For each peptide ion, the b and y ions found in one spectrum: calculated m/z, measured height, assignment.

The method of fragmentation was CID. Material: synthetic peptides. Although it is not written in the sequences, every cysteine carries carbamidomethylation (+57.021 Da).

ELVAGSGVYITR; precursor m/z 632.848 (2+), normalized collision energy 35
243.134 24 b2
276.167 18 y2
342.202 22 b3
389.251 22 y3
398.222 1 y7²⁺
413.239 15 b4
426.732 1 y8²⁺
462.251 11 y9²⁺
470.261 6 b5
511.785 46 y10²⁺
552.314 78 y4
557.293 12 b6
568.327 5 y11²⁺
651.382 15 y5
708.404 61 y6
713.383 15 b8
795.436 36 y7
852.457 100 y8
876.446 6 b9
923.495 90 y9
989.530 7 b10
1022.563 24 y10
1090.578 4 b11
1135.647 1 y11

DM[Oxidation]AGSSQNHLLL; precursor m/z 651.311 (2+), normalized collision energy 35
245.186 3 y2
263.070 6 b2
334.107 4 b3
358.270 1 y3
369.219 1 y6²⁺
391.128 2 b4
412.735 1 y7²⁺
456.251 1 y8²⁺
472.680 2 b9²⁺
478.160 4 b5
484.762 1 y9²⁺
495.329 2 y4
520.280 7 y10²⁺
529.222 15 b10²⁺
565.192 1 b6
585.764 100 b11²⁺
593.798 4 y11²⁺
609.372 4 y5
693.251 2 b7
737.430 3 y6
807.294 1 b8
824.462 9 y7
911.495 6 y8
944.353 2 b9
968.516 11 y9
1039.553 17 y10
1057.437 9 b10
1170.521 1 b11

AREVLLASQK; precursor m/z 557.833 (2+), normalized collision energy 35
228.146 5 b2
273.666 1 y5²⁺
275.171 7 y2
285.174 1 b5²⁺
330.208 1 y6²⁺
341.716 3 b6²⁺
357.188 6 b3
362.203 29 y3
377.235 6 b7²⁺
420.751 8 b8²⁺
433.241 27 y4
444.263 1 y8²⁺
456.257 13 b4
484.780 3 b9²⁺
522.314 3 y9²⁺
546.325 16 y5
569.341 27 b5
659.409 12 y6
682.425 75 b6
753.462 100 b7
758.477 8 y7
840.494 46 b8
887.520 16 y8
968.552 64 b9
1043.621 1 y9

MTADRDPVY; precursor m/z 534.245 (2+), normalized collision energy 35
182.081 34 y1
233.095 16 b2
281.150 3 y2
288.134 1 b5²⁺
304.133 1 b3
325.169 2 y5²⁺
345.647 1 b6²⁺
378.202 22 y3
394.174 16 b7²⁺
418.201 4 y7²⁺
419.159 5 b4
443.708 100 b8²⁺
468.725 7 y8²⁺
493.229 6 y4
575.261 8 b5
649.330 7 y5
690.288 29 b6
764.357 11 y6
787.340 15 b7
835.394 57 y7
886.409 97 b8
936.442 14 y8

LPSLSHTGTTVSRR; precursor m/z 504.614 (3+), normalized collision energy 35
166.114 1 y2²⁺
175.119 2 y1
209.630 1 y3²⁺
211.144 10 b2
259.164 1 y4²⁺
298.176 4 b3
309.688 1 y5²⁺
318.179 1 b6²⁺
331.220 1 y2
360.212 1 y6²⁺
388.722 5 y7²⁺
397.214 1 b8²⁺
411.260 5 b4
418.252 4 y3
439.246 8 y8²⁺
447.738 3 b9²⁺
517.320 1 y4
547.796 4 b11²⁺
551.292 47 y10²⁺
591.312 1 b12²⁺
607.834 39 y11²⁺
618.368 2 y5
635.351 3 b6
651.350 100 y12²⁺
669.362 5 b13²⁺
699.876 83 y13²⁺
719.416 1 y6
736.399 1 b7
776.437 1 y7
793.420 1 b8
877.485 1 y8
894.468 1 b9
995.516 1 b10
1181.616 1 b12

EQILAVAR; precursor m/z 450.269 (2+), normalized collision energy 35
175.119 6 y1
246.156 100 y2
258.108 7 b2
265.176 1 y5²⁺
321.719 8 y6²⁺
345.224 89 y3
371.193 6 b3
416.262 87 y4
484.277 2 b4
529.346 40 y5
555.314 2 b5
642.430 21 y6
654.382 1 b6
725.419 1 b7
770.488 1 y7

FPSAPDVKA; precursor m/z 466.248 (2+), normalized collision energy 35
218.150 9 y2
245.128 30 b2
265.153 10 y5²⁺
317.218 89 y3
332.160 5 b3
344.187 1 y7²⁺
392.714 94 y8²⁺
403.198 14 b4
421.724 6 b8²⁺
432.245 1 y4
500.250 1 b5
529.298 29 y5
600.335 8 y6
615.277 100 b6
687.367 62 y7
714.346 24 b7
784.420 7 y8
842.441 2 b8

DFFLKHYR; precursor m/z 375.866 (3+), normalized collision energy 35
175.119 2 y1
238.124 3 y3²⁺
263.103 7 b2
302.172 3 y4²⁺
326.179 1 b5²⁺
358.714 10 y5²⁺
394.708 1 b6²⁺
410.171 2 b3
432.248 100 y6²⁺
475.241 5 y3
476.240 1 b7²⁺
505.782 6 y7²⁺
523.255 1 b4
603.336 1 y4
651.350 1 b5
716.420 1 y5
788.409 1 b6

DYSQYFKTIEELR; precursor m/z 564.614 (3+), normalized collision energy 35
175.119 1 y1
209.126 1 y3²⁺
273.648 1 y4²⁺
279.098 17 b2
288.203 5 y2
330.190 3 y5²⁺
366.130 4 b3
380.714 2 y6²⁺
417.246 7 y3
444.761 7 y7²⁺
494.188 2 b4
517.235 9 b8²⁺
518.295 11 y8²⁺
546.288 70 y4
573.777 3 b9²⁺
599.827 28 y9²⁺
638.298 4 b10²⁺
657.251 4 b5
659.372 5 y5
663.856 12 y10²⁺
702.820 2 b11²⁺
707.372 100 y11²⁺
759.362 1 b12²⁺
760.420 5 y6
788.904 1 y12²⁺
804.320 4 b6
888.515 1 y7
932.415 2 b7
1033.463 7 b8
1035.583 1 y8
1146.547 1 b9
1198.647 1 y9
1275.589 1 b10
1404.632 1 b11
1576.801 1 y12